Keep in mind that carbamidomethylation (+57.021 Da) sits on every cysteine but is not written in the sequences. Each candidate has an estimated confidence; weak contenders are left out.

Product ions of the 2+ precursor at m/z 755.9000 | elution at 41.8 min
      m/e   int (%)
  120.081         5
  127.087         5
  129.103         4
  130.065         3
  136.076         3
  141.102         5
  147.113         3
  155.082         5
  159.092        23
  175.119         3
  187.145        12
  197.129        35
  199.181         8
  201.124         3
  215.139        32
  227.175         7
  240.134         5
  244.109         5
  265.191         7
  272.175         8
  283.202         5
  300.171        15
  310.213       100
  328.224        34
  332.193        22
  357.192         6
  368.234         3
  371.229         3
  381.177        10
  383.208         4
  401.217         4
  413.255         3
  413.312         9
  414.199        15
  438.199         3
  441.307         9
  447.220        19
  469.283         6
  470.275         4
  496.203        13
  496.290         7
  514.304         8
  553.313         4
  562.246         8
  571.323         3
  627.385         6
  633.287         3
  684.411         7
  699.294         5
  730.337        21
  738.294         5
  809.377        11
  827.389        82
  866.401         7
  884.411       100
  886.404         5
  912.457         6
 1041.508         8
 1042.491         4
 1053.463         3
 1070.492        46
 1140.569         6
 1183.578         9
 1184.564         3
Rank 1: ITLLWGPPADDGGAK (0.99)
Modifications: none | Backbone bonds with an ion: 11 of 14 | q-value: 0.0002 | Measured neutral mass: 1509.785 Da | Order not shown by the fragments: I1-T2, G12-A14
Fragment annotation:
y1	147.113
y4	332.193
y5	447.220
y6	562.246
y7	633.287
y8	730.337
y9	827.389
y9++	414.199
y10	884.411
y11	1070.492
y12	1183.578
b2	215.139
b3	328.224
b4	441.307
b5	627.385
b6	684.411
y1-H2O	129.103
y2-NH3	201.124
y9-H2O	809.377
y10-H2O	866.401
y11-NH3	1053.463
b2-H2O	197.129
b3-H2O	310.213
a2	187.145
a4	413.312
int. GP-CO	127.087
int. GP	155.082
int. LL-CO	199.181
int. LL	227.175
int. WG	244.109
int. LW-CO	272.175
int. LW	300.171
int. LWG	357.192
int. PPAD	381.177
int. LLW	413.255
int. LLWG	470.275
int. PPADD	496.203
int. TLLW	514.304
Imm-W	159.092

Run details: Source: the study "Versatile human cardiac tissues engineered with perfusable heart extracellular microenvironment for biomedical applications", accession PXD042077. Biological source: Sus scrofa domesticus. Porcine hearts decellularized and processed to ECM hydrogel; bottom-up proteomics digestion; LC-MS/MS on Q Exactive HF. The sample: material: decellularized heart extracellular matrix hydrogel. Protein cleavage by trypsin. Mass spectrometer: Q Exactive HF. Fragmentation method: HCD.